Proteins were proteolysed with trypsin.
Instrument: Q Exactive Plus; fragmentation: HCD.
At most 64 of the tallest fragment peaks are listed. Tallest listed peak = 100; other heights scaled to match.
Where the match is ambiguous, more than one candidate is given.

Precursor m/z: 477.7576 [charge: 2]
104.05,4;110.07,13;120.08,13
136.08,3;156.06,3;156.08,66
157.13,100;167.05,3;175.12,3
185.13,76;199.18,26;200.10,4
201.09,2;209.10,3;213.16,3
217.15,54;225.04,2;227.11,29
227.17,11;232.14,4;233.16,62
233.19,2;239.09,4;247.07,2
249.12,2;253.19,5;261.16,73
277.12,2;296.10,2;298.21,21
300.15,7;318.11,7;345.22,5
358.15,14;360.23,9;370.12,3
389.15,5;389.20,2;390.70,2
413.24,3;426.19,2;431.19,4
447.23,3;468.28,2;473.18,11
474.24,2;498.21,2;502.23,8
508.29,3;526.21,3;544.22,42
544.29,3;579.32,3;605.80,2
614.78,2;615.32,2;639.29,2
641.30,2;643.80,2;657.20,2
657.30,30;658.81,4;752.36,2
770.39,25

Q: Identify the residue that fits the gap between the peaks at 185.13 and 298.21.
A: For a gap of 113.08, the match is leucine or isoleucine (L/I), with residue mass 113.08.

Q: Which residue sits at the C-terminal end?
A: Histidine (H).

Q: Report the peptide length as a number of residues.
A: A total of 9 residues.

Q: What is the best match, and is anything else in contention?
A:
1. AILLADMAH: high, 99%

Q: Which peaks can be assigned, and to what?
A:
imm(M): 104.05
imm(H): 110.07
y(1): 156.08
a(2): 157.13
b(2): 185.13
int(IL-CO): 199.18
y(2)-H2O: 209.10
y(2): 227.11
int(IL): 227.17
int(DM): 247.07
b(3): 298.21
int(LAD): 300.15
int(ADM): 318.11
y(3): 358.15
int(ADMA): 389.15
int(LLAD): 413.24
int(LADM): 431.19
y(4): 473.18
y(5)-H2O: 526.21
y(5): 544.22
y(6)-H2O: 639.29
y(6): 657.30
y(7): 770.39

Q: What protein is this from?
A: Serine hydroxymethyltransferase (AXG93_3384s1220, A0A176WEH5), residues 259 to 267.